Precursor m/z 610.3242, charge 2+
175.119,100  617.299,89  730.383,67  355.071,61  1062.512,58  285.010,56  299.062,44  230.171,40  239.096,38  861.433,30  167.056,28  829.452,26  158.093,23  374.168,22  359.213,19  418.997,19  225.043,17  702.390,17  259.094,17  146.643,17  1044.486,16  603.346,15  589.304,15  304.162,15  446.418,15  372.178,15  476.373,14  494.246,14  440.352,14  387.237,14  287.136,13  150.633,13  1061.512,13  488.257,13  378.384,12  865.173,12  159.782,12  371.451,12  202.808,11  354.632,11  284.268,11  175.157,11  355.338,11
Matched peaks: y1 +R 175.119, y2 +E 304.162, y5 +LVS 603.346, y7 +EE 861.433, b1 +(tmt)-E 359.213, b2 +E 488.257, b3 +E 617.299, b4 +L 730.383, b5 +V 829.452, y1-NH3 158.093, y2-NH3 287.136, y3-NH3 374.168, a3 589.304, a4 702.390, internal EE 259.094, internal EEL 372.178, whole tag 230.171
Call: (tmt)-EEELVSER - 99%
Elemental formula: C48[13C]4H87N12[15N]O20; Intensity explained: 49%; Protein match: ATP-binding cassette sub-family D member 1 (Abcd1, P48410); Protein positions: 374-381; Measured neutral mass: 1218.634 Da; Order not fixed by the main ion series: none

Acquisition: The sample material stems from Mus musculus. Sample conditions: material: spinal cord, Triton X-100 insoluble fraction; extract: 0.5% Triton X-100 insoluble fraction. Digestion enzyme: trypsin. MS instrument: Orbitrap Fusion Lumos.